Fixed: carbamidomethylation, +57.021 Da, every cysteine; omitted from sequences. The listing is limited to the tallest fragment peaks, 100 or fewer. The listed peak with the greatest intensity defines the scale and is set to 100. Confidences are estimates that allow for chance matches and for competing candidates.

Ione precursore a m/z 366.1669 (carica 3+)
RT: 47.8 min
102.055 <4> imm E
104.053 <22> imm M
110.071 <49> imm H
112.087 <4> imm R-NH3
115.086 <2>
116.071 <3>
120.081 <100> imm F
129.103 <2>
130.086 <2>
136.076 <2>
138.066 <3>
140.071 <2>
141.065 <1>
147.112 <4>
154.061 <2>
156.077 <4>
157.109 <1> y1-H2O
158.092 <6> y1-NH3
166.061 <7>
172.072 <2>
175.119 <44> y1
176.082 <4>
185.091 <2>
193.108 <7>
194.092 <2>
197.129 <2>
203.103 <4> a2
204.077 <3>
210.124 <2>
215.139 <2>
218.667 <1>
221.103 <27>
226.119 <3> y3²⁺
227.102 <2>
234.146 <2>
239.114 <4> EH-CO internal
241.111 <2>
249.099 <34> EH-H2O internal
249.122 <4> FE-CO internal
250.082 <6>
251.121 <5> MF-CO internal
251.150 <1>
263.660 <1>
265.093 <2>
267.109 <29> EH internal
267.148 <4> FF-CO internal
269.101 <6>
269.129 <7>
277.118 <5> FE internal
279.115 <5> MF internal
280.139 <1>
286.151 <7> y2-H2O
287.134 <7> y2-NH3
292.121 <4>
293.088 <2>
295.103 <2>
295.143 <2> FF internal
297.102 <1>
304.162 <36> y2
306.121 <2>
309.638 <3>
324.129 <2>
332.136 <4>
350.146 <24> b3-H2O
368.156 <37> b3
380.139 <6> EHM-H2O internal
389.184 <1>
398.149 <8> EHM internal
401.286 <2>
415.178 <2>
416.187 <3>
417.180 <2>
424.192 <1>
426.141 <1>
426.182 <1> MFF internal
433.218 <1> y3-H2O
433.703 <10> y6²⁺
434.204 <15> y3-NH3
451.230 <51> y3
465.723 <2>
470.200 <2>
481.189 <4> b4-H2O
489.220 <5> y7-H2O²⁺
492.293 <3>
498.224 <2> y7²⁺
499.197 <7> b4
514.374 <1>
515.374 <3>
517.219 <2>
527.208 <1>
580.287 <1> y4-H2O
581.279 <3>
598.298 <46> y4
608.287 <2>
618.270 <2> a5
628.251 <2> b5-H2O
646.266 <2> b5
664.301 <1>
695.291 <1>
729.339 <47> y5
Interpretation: TEHMFFER
Estimated confidence: confident, 99%
Molecular formula: C49H69N13O14S; Calculated mass: 1095.4808 Da; Precursor mass error: -1.7 ppm; Explained intensity: 79%; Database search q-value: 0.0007; Measured neutral mass: 1095.479 Da; Order taken from the database: none

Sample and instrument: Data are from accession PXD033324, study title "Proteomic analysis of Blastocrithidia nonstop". Proteomic analysis of the trypanosomatid Blastocrithidia nonstop (strain p57), which uses an unusual genetic code, was carried out to confirm that in-frame stop codons are translated. there are no comparison groups. The sample: organism: Blastocrithidia nonstop; strain: p57; material: cells; extract: tryptic peptides (FASP). The digesting enzyme was trypsin. For these measurements the instrument was LTQ Orbitrap Elite and fragmentation was done by HCD.